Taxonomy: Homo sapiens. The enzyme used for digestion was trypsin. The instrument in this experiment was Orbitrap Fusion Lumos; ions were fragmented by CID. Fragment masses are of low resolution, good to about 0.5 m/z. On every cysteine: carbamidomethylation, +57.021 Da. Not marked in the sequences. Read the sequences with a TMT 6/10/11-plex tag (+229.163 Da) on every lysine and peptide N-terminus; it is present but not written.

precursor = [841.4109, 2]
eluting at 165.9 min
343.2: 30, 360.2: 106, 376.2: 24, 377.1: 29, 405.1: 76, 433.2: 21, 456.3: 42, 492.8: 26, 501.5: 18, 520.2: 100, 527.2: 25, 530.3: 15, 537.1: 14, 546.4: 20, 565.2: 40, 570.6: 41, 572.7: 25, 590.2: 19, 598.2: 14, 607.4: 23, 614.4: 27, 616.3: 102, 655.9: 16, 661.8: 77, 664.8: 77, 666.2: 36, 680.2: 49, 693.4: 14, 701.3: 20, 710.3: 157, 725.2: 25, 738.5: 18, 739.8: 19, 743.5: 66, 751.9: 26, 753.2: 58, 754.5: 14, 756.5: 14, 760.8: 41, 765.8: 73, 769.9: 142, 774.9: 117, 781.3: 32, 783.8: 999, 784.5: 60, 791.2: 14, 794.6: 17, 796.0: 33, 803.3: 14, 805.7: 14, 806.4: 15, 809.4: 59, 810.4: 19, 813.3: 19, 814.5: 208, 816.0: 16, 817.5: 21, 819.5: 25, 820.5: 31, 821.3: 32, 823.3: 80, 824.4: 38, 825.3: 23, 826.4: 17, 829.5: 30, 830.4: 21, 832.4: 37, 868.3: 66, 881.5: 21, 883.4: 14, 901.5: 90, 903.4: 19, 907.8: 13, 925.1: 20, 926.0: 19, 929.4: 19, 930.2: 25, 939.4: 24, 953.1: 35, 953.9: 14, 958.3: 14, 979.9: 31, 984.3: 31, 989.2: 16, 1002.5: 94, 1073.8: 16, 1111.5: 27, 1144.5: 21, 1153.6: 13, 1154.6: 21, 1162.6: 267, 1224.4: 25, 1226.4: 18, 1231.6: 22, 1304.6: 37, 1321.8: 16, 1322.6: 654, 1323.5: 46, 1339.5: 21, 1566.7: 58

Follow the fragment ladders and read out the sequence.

The neutral mass calculated from the precursor m/z 841.4109 and charge 2+ is 1680.807 Da.

Reading the y ions from the C-terminus, with water plus a proton (19.018) as the start:
y 360.2: +341.2 = a gap (residues unknown)
y 520.2: +160.0 = C(+57.02)
y 680.2: +160.0 = C(+57.02)
y 781.3: +101.1 = T
y 868.3: +87.0 = S
y 939.4: +71.1 = A
y 1339.5: +400.1 = a gap (residues unknown)
The last y ion falls 342.3 short of MH+, which corresponds to L/I with the terminal +229.16

Series: b; read from: N-terminus; start: a proton (1.007):
b1 343.2: +342.2 = L/I with the terminal +229.16
b2 456.3: +113.1 = L/I
b4 614.4: +158.1 = possibly A + S, or G + T
b5 743.5: +129.1 = E
b6 814.5: +71.0 = A
b7 901.5: +87.0 = S
b8 1002.5: +101.0 = T
b9 1162.6: +160.1 = C(+57.02)
b10 1322.6: +160.0 = C(+57.02)
b12 1566.7: +244.1 = possibly D + E, or F + P, or L/I + M, or M(+15.99) + P
What remains between the final b ion and the whole peptide (MH+, less water)? 97.1 = P

That gives LL<158.1>EASTCC<244.1>P; these steps do not settle the rest. I and L are not distinguished.

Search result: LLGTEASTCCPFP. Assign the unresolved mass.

158.1 = GT (calculated 158.069)
244.1 = PF (calculated 244.121)
The peptide's calculated mass is 1680.805 Da.

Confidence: very high
Fragment matches: 343.2 is b1+, 360.2 is y3+, 456.3 is b2+, 520.2 is y4+, 614.4 is b4+, 680.2 is y5+, 743.5 is b5+, 781.3 is y6+, 814.5 is b6+, 832.4 is prec-H2O++, 868.3 is y7+, 901.5 is b7+, 939.4 is y8+, 1002.5 is b8+, 1144.5 is b9-H2O+, 1162.6 is b9+, 1304.6 is b10-H2O+, 1322.6 is b10+, 1323.5 is b10+ 13C, 1339.5 is y12+, 1566.7 is b12+